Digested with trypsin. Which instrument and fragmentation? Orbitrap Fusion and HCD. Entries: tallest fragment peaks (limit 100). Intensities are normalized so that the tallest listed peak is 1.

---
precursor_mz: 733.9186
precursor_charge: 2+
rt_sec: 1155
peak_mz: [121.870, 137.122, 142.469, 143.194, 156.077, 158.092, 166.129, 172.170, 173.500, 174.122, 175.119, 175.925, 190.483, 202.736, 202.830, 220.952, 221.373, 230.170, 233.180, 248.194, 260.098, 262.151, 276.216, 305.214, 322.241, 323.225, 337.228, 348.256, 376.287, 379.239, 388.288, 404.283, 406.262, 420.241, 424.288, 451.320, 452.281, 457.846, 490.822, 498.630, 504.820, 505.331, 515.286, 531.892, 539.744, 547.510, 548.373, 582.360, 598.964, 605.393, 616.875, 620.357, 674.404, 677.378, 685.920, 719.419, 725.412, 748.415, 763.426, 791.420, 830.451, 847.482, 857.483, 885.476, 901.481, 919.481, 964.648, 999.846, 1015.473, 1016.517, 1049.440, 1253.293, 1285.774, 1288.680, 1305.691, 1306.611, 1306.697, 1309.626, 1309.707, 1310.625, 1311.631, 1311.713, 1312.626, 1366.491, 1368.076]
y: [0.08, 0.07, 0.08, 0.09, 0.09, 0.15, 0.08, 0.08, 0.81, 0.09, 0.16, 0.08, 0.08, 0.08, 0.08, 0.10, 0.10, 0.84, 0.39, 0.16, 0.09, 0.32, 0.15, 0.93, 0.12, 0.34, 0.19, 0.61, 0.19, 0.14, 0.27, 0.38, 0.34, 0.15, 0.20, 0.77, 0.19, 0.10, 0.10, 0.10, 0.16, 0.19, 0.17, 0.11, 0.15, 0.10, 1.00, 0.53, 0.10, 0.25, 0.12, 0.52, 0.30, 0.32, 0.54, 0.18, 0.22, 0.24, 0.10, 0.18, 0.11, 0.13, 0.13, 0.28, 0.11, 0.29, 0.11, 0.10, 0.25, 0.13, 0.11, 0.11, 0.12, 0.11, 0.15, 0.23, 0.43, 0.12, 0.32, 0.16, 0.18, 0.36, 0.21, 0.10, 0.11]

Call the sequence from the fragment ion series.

The 2+ precursor ion, m/z 733.9186, has neutral mass 1465.823 Da.

y ladder as read from the C-terminus, with water plus a proton (19.018) as the base:
y1 451.320: +432.302 = K(+304.21)
y2 582.360: +131.040 = M
y3 719.419: +137.059 = H
y4 847.482: +128.063 = Q
Delta mass, final y ion to intact peptide (MH+): 619.35 = a gap that fits E + W, after taking off the terminal +304.21 (order open)

With a proton (1.007) as the starting point, the b ladder from the N-terminus reads:
b1 406.262: +405.255 = T with the terminal +304.21
b2 505.331: +99.069 = V
b3 620.357: +115.026 = D
b4 748.415: +128.058 = Q
b5 885.476: +137.061 = H
b6 1016.517: +131.041 = M
From the last b ion to the whole peptide (MH+, less water): 432.30 = K(+304.21)

Matched peptide: [TMTpro]-TVDQHMK[TMTpro]. Calculated mass: 1465.821 Da.

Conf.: confident, 98%
What each peak is: 305.214 [whole tag], 406.262 [b1], 451.320 [y1], 505.331 [b2], 582.360 [y2], 620.357 [b3], 719.419 [y3], 748.415 [b4], 830.451 [y4-NH3], 847.482 [y4], 857.483 [a5], 885.476 [b5], 1016.517 [b6]